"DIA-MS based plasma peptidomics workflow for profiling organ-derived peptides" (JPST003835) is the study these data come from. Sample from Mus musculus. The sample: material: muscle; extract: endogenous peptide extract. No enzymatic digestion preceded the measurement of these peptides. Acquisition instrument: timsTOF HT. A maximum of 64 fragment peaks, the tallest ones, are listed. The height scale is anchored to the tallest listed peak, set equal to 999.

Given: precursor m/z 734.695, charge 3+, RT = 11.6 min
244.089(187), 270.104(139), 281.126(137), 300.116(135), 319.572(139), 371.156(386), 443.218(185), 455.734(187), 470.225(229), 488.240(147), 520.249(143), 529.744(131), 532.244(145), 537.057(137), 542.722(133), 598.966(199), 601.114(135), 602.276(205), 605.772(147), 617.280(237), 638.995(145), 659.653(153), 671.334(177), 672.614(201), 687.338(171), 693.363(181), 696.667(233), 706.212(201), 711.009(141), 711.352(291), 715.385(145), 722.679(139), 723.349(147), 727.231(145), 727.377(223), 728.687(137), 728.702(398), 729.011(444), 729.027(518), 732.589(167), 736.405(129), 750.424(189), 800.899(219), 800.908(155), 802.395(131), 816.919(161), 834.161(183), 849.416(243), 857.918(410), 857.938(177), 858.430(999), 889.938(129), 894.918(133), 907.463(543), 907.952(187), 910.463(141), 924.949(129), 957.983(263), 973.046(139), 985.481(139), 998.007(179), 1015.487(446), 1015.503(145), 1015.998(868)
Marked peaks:
910.46 → y8
455.73 → y8++
520.25 → y9++
727.38 → y13++
800.90 → y14++
857.92 → y15++
907.46 → y16++
957.98 → y17++
1015.49 → y18++
711.01 → y19+++
488.24 → b5
602.28 → b6
849.42 → y15-NH3++
270.10 → b3-H2O
371.16 → b4-H2O
470.23 → b5-H2O
728.69 → precursor-H2O+++
729.01 → precursor-NH3+++
1016.00 → y18++ M+1
Ranked matches: {"ATDTVNFTNKAEGSEKKQAY": "90%"}
Modifications: none
Formula: C94H148N26O35
Matched intensity: 39%
Bond coverage: 9 of 19
Species: Mus musculus
Stretches of unproven order: T8-A11, G13-Y20